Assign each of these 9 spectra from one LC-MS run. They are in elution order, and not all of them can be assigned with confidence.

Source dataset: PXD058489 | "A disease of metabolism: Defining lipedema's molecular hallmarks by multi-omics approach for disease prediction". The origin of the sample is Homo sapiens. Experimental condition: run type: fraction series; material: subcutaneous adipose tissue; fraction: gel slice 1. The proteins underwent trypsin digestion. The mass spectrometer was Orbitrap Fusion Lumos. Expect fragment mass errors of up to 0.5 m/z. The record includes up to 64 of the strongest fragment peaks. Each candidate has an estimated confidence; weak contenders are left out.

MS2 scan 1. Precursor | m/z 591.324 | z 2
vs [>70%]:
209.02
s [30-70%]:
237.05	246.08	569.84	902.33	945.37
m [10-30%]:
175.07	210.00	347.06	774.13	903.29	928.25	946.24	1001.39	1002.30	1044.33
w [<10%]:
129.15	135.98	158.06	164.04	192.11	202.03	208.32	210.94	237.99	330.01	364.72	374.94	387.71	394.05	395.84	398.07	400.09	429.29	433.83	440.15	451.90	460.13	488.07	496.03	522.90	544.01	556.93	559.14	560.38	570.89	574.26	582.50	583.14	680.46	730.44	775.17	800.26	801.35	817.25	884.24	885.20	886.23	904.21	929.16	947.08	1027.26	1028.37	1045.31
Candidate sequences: {"HVQSK(+43.01)AIEAR": "90%"}
What each peak is: 175.07 y1 +R | 246.08 y2 +A | 374.94 y3 +E | 488.07 y4 +I | 559.14 y5 +A | 817.25 y7 +SK(+43.01) | 945.37 y8 +Q | 1044.33 y9 +V | 237.05 b2 +HV | 800.26 y7-NH3 | 928.25 y8-NH3 | 347.06 b3-H2O | 209.02 a2 | 582.50 precursor-H2O^2+ | 801.35 y7-NH3 isotope | 929.16 y8-NH3 isotope | 946.24 y8 isotope | 1045.31 y9 isotope

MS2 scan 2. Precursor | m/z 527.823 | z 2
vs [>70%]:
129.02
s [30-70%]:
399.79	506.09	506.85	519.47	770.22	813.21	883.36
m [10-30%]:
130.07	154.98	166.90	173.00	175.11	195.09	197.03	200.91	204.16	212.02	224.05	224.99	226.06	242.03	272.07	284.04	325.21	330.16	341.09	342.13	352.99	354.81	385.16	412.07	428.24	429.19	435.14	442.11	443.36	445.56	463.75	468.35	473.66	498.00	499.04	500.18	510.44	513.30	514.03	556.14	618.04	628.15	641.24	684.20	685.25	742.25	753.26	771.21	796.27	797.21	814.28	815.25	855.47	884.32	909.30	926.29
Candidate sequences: {"KLEQLK(+43.01)PR": "85%", "anything else": "15%"}
What each peak is: 175.11 y1 +R | 272.07 y2 +P | 556.14 y4 +LK(+43.01) | 684.20 y5 +Q | 813.21 y6 +E | 926.29 y7 +L | 463.75 y7^2+ | 242.03 b2 +KL | 224.05 b2-H2O | 224.99 b2-NH3 | 352.99 b3-H2O | 814.28 y6 isotope

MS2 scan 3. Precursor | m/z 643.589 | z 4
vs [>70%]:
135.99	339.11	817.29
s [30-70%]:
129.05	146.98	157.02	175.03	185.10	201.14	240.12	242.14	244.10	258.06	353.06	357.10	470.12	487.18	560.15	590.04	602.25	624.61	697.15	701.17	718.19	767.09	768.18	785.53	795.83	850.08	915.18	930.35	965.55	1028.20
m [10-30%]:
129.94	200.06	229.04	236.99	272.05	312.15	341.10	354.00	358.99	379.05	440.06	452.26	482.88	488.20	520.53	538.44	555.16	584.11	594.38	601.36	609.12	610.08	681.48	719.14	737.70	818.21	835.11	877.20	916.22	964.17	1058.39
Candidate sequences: {"LASEAKPAAVAAENEEIGSHIK(+43.01)HR": "80%", "anything else": "20%"}
What each peak is: 175.03 y1 +R | 312.15 y2 +H | 242.14 y3^2+ +K(+43.01) | 877.20 y7 | 817.29 y14^2+ | 185.10 b2 +LA | 272.05 b3 +S | 768.18 b8 | 244.10 a3 | 157.02 a2 or y1-H2O | 697.15 b7 or b21^3+

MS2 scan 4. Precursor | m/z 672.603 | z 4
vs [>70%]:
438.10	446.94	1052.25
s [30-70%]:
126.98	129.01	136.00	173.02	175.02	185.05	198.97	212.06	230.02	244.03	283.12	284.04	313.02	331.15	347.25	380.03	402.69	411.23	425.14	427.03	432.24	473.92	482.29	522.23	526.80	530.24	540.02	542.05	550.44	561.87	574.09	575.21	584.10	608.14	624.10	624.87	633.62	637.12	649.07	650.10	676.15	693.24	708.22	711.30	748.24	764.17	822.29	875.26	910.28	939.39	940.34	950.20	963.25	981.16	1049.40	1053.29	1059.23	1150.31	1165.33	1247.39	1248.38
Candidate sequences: no confident match

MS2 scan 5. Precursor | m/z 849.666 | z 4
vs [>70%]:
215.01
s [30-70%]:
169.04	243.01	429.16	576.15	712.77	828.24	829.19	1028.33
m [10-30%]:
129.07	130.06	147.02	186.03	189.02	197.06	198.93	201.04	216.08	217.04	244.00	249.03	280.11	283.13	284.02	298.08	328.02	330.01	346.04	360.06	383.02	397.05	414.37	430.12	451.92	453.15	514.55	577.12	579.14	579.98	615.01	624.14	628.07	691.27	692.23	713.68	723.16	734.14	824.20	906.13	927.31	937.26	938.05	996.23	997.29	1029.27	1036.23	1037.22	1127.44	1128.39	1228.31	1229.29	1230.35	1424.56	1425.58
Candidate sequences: {"LESEETM(+15.99)VLEAHDAQGDVPVTVTVHDFPGKK as its M+1 isotope": "85%", "anything else": "15%"}
What each peak is: 147.02 y1 +K | 429.16 y4 +PGK | 576.15 y5 +F | 691.27 y6 +D | 346.04 y6^2+ | 828.24 y7 +H | 927.31 y8 +V | 1028.33 y9 +T | 1127.44 y10 +V | 1424.56 y13 +PVT | 712.77 y13^2+ | 243.01 b2 +LE | 330.01 b3 +S | 215.01 a2 | 430.12 y4 isotope | 577.12 y5 isotope | 692.23 y6 isotope | 1029.27 y9 isotope | 1425.58 y13 isotope

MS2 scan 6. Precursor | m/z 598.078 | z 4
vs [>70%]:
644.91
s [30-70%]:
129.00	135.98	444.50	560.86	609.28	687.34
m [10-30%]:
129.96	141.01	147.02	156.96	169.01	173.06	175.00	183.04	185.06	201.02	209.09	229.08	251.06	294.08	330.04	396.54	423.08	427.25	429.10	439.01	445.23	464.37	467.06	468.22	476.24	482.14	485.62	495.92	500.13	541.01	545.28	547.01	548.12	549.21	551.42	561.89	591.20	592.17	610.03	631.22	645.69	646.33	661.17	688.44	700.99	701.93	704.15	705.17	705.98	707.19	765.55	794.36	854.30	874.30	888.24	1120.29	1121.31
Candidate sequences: {"RLEAELAAHEPAIQGVLDTGK(+43.01)K": "70%", "RLEAELAAHEPAIQGVLDTGKK(+43.01)": "20%"}
What each peak is, assuming the first: 147.02 y1 +K | 476.24 y4 +TGK(+43.01) | 591.20 y5 +D | 704.15 y6 +L | 551.42 y10^2+ | 467.06 y13^3+ +EPA | 135.98 b2^2+ +RL | 854.30 b8 | 1120.29 b10 +HE | 560.86 b10^2+ | 609.28 b11^2+ +P | 644.91 b12^2+ +A | 765.55 b14^2+ +IQ | 687.34 y6-NH3 | 129.00 a1 or y1-H2O | 688.44 y6-NH3 isotope | 1121.31 b10 isotope

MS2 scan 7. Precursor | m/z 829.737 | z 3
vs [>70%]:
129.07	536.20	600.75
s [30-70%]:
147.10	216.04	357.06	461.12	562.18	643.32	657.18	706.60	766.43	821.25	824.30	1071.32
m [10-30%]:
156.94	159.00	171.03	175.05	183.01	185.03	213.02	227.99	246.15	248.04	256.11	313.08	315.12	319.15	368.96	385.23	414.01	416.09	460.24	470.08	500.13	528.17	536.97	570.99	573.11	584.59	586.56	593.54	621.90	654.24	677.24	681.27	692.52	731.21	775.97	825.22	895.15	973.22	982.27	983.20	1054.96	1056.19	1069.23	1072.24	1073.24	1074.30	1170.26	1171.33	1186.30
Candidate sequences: {"LKDLN(+0.98)SQADSLMTSSAFDTSQVK": "55%", "LKDLNSQ(+0.98)ADSLMTSSAFDTSQVK": "35%"}
What each peak is, assuming the first: 147.10 y1 +K | 246.15 y2 +V | 461.12 y4 +SQ | 562.18 y5 +T | 677.24 y6 +D | 824.30 y7 +F | 982.27 y9 +SA | 357.06 b3 +LKD | 470.08 b4 +L | 129.07 y1-H2O | 654.24 b6-H2O | 825.22 y7 isotope

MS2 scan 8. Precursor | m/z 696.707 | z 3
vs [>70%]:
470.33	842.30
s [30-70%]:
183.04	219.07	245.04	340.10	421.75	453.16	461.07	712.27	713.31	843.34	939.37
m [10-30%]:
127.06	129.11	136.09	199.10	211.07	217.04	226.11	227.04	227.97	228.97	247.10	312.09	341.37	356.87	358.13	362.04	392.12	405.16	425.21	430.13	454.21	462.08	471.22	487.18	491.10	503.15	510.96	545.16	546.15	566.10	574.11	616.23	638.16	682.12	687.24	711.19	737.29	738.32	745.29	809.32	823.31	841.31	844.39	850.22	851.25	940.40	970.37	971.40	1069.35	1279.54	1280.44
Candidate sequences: unknown

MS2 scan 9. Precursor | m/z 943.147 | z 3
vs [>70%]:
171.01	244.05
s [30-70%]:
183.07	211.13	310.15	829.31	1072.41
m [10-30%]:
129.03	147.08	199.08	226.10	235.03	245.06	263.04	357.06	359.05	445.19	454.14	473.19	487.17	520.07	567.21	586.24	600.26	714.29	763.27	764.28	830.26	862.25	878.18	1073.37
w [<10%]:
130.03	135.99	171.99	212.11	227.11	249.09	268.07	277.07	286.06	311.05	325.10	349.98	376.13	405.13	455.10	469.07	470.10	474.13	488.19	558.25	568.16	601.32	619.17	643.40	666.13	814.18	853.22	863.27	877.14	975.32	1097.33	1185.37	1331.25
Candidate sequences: {"VVSM(+15.99)DENFHPLN(+0.98)ELIPLVYIQDPK": "75%", "VVSM(+15.99)DEN(+0.98)FHPLNELIPLVYIQDPK": "15%"}
What each peak is, assuming the first: 147.08 y1 +K | 244.05 y2 +P | 359.05 y3 +D | 487.17 y4 +Q | 600.26 y5 +I | 763.27 y6 +Y | 862.25 y7 +V | 975.32 y8 +L | 1072.41 y9 +P | 714.29 y12^2+ +ELI | 199.08 b2 +VV | 286.06 b3 +S | 643.40 b11^2+ | 878.18 b15^2+ | 129.03 y1-H2O | 226.10 y2-H2O | 469.07 y4-H2O | 470.10 y4-NH3 | 268.07 b3-H2O | 171.01 a2 | 405.13 a4 | 135.99 imm(Y) | 601.32 y5 isotope | 764.28 y6 isotope | 863.27 y7 isotope | 1073.37 y9 isotope